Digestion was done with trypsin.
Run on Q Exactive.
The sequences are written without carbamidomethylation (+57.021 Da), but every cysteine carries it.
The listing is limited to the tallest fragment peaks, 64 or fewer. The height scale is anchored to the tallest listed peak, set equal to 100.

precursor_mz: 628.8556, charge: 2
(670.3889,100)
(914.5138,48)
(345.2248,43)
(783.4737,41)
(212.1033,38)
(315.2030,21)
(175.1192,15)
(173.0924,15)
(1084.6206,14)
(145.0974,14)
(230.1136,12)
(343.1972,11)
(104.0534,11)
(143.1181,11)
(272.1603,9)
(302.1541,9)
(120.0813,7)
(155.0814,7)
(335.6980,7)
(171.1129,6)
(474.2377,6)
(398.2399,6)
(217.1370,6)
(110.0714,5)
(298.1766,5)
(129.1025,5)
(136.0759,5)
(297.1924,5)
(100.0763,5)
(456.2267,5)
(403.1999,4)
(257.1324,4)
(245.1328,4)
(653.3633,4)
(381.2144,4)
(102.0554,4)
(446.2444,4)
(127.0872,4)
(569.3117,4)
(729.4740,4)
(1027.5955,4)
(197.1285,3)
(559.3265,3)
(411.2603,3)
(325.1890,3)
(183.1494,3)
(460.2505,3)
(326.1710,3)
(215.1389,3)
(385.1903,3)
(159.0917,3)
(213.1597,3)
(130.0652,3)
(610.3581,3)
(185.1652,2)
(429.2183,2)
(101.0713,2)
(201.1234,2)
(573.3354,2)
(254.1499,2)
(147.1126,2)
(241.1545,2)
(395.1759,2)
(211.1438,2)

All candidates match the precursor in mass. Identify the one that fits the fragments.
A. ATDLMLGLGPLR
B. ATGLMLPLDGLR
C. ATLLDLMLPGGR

B

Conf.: 0.99
Annotated peaks: 670.39 -> y6 | 914.51 -> y8 | 345.22 -> y3 | 783.47 -> y7 | 212.10 -> b3-H2O | 315.20 -> a4 | 175.12 -> y1 | 173.09 -> b2 | 1084.62 -> y10 | 145.10 -> a2 | 230.11 -> b3 | 343.20 -> b4 | 104.05 -> M immonium | 143.12 -> int(GL-CO) | 272.16 -> int(TGL) | 302.15 -> int(GLM) | 155.08 -> b2-H2O | 335.70 -> y6++ | 171.11 -> int(GL) | 474.24 -> b5 | 217.14 -> int(LM-CO) | 456.23 -> b5-H2O | 403.20 -> int(TGLM) | 245.13 -> int(LM) | 653.36 -> y6-NH3 | 446.24 -> a5 | 569.31 -> b6-H2O | 1027.60 -> y9 | 325.19 -> b4-H2O | 183.15 -> int(LP-CO) | 460.25 -> y4 | 326.17 -> int(PLD) | 573.34 -> y5 | 254.15 -> int(TGL-H2O) | 211.14 -> int(LP)